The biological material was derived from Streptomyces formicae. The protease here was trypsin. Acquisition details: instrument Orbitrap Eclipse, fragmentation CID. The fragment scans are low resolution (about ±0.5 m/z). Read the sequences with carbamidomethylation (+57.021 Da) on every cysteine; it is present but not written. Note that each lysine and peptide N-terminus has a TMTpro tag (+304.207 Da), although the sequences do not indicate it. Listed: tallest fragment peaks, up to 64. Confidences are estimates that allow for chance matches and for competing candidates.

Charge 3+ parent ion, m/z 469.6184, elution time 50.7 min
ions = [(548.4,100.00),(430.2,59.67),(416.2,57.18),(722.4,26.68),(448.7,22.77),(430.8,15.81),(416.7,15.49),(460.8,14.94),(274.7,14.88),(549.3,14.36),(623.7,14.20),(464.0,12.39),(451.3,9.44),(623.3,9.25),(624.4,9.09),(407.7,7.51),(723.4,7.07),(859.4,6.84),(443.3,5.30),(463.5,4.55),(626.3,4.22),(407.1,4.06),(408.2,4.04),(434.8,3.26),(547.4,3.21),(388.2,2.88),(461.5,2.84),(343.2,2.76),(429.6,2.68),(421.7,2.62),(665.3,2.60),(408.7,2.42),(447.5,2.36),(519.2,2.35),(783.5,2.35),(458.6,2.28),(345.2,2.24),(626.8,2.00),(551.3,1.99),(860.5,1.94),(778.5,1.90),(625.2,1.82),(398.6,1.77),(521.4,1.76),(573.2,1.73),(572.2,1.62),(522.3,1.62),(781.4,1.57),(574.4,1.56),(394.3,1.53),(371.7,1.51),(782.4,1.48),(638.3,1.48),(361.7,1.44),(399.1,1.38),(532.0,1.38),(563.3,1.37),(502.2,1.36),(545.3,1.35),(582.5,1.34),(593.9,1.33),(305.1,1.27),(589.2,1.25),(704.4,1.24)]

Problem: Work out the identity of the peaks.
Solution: 451.3 [y1 +K] | 548.4 [y2 +P] | 274.7 [y2²⁺] | 343.2 [y3²⁺ +H] | 665.3 [b3 +VFN] | 722.4 [b4 +G] | 859.4 [b5 +H] | 430.2 [b5²⁺] | 464.0 [precursor-H2O³⁺] | 549.3 [y2 isotope] | 723.4 [b4 isotope] | 860.5 [b5 isotope]

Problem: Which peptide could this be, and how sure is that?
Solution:
* VFNGHPK (firm, 99%)